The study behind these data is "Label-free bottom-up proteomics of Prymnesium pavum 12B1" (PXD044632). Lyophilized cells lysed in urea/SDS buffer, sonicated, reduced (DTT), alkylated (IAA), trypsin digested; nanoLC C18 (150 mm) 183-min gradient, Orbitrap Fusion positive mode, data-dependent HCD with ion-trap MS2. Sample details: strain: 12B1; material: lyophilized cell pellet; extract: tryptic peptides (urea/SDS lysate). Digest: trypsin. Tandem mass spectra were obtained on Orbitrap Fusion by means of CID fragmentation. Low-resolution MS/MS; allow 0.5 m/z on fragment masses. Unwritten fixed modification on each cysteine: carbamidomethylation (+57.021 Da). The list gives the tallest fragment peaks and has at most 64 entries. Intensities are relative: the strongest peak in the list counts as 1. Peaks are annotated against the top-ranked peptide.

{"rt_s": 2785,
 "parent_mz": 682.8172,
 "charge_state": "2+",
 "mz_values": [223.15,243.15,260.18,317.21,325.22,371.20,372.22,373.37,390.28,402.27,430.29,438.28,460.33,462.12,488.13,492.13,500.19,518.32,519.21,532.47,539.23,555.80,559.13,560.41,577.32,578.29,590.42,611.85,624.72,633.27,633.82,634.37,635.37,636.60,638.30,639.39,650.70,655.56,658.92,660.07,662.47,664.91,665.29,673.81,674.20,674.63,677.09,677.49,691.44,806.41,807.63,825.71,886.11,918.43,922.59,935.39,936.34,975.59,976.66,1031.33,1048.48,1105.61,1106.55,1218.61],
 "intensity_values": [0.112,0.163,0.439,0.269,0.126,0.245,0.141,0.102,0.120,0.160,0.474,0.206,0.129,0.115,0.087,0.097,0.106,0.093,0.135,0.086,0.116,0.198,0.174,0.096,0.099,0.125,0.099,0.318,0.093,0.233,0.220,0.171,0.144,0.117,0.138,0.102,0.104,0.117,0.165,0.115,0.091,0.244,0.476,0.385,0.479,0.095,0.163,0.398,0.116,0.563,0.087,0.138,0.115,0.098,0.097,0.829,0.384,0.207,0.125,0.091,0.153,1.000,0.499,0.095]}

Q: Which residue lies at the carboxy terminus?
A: Lysine (K).

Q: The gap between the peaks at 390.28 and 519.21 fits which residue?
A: Peak-to-peak difference 128.93; matches glutamate (E), residue mass 129.04.

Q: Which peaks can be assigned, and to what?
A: 390.28 [y4]; 519.21 [y5 +E]; 590.42 [y6 +A]; 677.49 [y7 +S]; 806.41 [y8 +E]; 935.39 [y9 +E]; 1048.48 [y10 +L]; 1105.61 [y11 +G]; 260.18 [b2 +VC]; 317.21 [b3 +G]; 430.29 [b4 +L]; 559.13 [b5 +E]; 975.59 [b9]; 1218.61 [b12 +ATA]; 918.43 [y9-NH3]; 402.27 [a4]; 674.20 [p-H2O(2+)]; 936.34 [y9 isotope]; 976.66 [b9 isotope]; 1106.55 [y11 isotope]

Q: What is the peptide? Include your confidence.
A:
1. VCGLEESAEATAK, probability 0.99